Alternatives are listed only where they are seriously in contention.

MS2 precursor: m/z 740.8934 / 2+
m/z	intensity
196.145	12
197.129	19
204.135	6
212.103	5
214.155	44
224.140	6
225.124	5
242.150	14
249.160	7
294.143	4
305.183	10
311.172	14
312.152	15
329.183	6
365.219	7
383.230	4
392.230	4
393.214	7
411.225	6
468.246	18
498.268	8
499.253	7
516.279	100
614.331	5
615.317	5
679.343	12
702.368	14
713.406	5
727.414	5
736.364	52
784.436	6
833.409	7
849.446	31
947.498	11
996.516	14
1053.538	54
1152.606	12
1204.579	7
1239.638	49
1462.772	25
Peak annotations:
mz,ion
204.135,y2 +GK
305.183,y3 +T
516.279,y5 +PN
679.343,y6 +Y
736.364,y7 +G
849.446,y8 +I
996.516,y9 +F
1053.538,y10 +G
1152.606,y11 +V
1239.638,y12 +S
242.150,b2 +QI
329.183,b3 +S
498.268,y5-H2O
499.253,y5-NH3
224.140,b2-H2O
225.124,b2-NH3
311.172,b3-H2O
312.152,b3-NH3
411.225,b4-NH3
468.246,b5-NH3
614.331,b6-H2O
615.317,b6-NH3
727.414,b7-H2O
784.436,b8-H2O
947.498,b9-H2O
214.155,a2
212.103,internal PN
Potential peptides: {"QISVGFIGYPNTGK": 0.99}
Modified residues: none
Error: +0.0 ppm
Explained intensity: 81%
Cleavages seen: 10 of 13
Protein: Nucleolar GTP-binding protein 2 (NOG2, P53742)
Position in protein: 315-328
Organism: Saccharomyces cerevisiae
Observed mass: 1479.772 Da
Residues whose order the peaks leave open: Q1-I2, P10-N11, G13-K14

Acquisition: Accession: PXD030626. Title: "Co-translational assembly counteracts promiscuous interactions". The sample originates from Saccharomyces cerevisiae. Conditions of this sample: material: affinity pull-down eluate. For digestion, trypsin was used. These spectra were measured on Orbitrap Fusion Lumos. The peak lists were processed by MaxQuant, which moves fragments of known charge to their 1+ m/z.